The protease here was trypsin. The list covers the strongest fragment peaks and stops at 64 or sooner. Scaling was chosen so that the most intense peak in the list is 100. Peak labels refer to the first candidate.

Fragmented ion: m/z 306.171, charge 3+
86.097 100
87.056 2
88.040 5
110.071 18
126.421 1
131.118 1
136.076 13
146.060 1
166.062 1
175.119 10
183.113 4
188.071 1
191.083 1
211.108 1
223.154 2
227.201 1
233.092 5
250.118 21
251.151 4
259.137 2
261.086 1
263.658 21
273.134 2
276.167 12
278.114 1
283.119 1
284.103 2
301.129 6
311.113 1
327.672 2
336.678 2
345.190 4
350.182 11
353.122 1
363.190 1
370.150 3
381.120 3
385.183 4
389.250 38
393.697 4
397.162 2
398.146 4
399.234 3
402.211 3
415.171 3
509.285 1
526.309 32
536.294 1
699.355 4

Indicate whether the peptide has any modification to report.
No, none to report.

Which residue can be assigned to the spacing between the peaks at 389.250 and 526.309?
The gap amounts to 137.059; the matching residue is histidine (H) at residue mass 137.059.

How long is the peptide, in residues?
The peptide has 7 residues.

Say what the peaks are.
y1 +R: 175.12
y2 +T: 276.17
y3 +L: 389.25
y4 +H: 526.31
y4 2+: 263.66
y5 2+ +Y: 345.19
y6 2+ +N: 402.21
y2-NH3: 259.14
y4-NH3: 509.29
y5-NH3 2+: 336.68
y6-NH3 2+: 393.70
b2-NH3: 211.11
int(HL-CO): 223.15
int(NY-CO): 250.12
int(HL): 251.15
int(YH-CO): 273.13
int(NY): 278.11
int(YH): 301.13
int(NYH): 415.17
immonium L/I: 86.10
immonium N: 87.06
immonium H: 110.07
immonium Y: 136.08

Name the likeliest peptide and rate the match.
1. LNYHLTR [firm, 99%]

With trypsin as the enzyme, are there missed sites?
Missed sites: 0.

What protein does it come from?
ATP citrate synthase (acl2, A0A8S8ZNP2), residues 15 to 21.

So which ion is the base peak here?
Ion immonium L/I is the peak at m/z 86.097: the immonium ion of leucine or isoleucine.

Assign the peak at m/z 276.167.
Identity of m/z 276.167: y2 - the last 2 residues (TR), charge 1+.